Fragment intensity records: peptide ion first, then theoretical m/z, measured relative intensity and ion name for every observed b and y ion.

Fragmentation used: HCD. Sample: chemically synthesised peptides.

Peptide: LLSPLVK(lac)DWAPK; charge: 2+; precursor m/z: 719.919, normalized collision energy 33
147.113 214 y1
227.175 857 b2
244.166 955 y2
314.207 252 b3
315.203 266 y3
411.260 59 b4
458.250 48 y7²⁺
501.282 429 y4
514.792 70 y8²⁺
563.319 999 y9²⁺
606.835 136 y10²⁺
616.309 313 y5
816.425 816 y6
915.493 849 y7
1028.578 509 y8
1125.630 736 y9
1212.662 662 y10
1325.746 100 y11

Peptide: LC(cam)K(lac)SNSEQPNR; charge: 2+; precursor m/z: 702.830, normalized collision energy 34
175.119 427 y1
386.215 982 y3
514.273 481 y4
730.348 300 y6
844.391 278 y7
931.423 968 y8
1131.539 999 y9

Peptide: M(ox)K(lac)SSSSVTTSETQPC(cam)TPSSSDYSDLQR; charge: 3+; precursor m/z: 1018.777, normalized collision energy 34
175.119 130 y1
303.178 43 y2
348.159 152 b2
416.262 197 y3
435.191 115 b3
448.705 96 b8²⁺
448.709 96 y7²⁺
522.223 41 b4
531.289 40 y4
609.255 31 b5
618.321 113 y5
627.784 109 y11²⁺
696.287 81 b6
781.384 300 y6
795.355 106 b7
806.849 44 y14²⁺
896.403 143 b8
896.411 143 y7
983.443 137 y8
1070.475 168 y9
1157.507 137 y10
1254.560 999 y11
1267.053 27 y23²⁺
1355.607 229 y12
1442.631 34 b13